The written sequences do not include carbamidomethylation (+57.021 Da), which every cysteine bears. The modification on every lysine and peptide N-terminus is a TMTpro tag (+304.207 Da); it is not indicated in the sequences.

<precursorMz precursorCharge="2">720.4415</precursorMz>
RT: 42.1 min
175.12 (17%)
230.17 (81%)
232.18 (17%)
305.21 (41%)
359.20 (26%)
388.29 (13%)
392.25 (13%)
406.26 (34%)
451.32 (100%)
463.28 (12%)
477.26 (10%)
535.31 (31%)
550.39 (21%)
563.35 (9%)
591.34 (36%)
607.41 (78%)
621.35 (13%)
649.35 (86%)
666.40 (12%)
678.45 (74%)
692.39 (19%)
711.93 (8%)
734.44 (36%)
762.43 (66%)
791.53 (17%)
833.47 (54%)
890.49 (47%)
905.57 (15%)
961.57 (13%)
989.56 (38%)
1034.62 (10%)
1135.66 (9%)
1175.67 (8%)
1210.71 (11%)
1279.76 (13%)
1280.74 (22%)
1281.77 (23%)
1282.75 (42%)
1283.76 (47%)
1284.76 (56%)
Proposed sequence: TENIAGVK (0.99)
Mods: only the fixed ones
Calculated monoisotopic mass: 1438.8641 Da
Cleavages seen: 7 of 7
Species: Arabidopsis thaliana
Precursor neutral mass: 1438.868 Da
What each peak is:
m/z 451.32: y1
m/z 649.35: b3
m/z 607.41: y3
m/z 678.45: y4
m/z 762.43: b4
m/z 833.47: b5
m/z 890.49: b6
m/z 305.21: whole tag
m/z 989.56: b7
m/z 734.44: a4
m/z 406.26: b1
m/z 535.31: b2
m/z 550.39: y2
m/z 791.53: y5
m/z 905.57: y6
m/z 621.35: a3
m/z 961.57: a7
m/z 1034.62: y7
m/z 711.93: precursor-NH3²⁺

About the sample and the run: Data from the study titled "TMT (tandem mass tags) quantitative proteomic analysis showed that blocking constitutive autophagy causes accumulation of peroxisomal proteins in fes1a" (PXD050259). The biological source of the sample is Arabidopsis thaliana. Nine-day-old seedlings were lysed in SDT buffer, digested with trypsin by FASP, and 100 µg peptides per sample were TMT-labelled. The pooled peptides were fractionated and analysed by LC-MS/MS on a Q Exactive HF. Experimental condition: material: seedlings; medium: MS solid medium. enzyme=trypsin. The mass spectrometer used was Q Exactive HF, with HCD as the fragmentation method.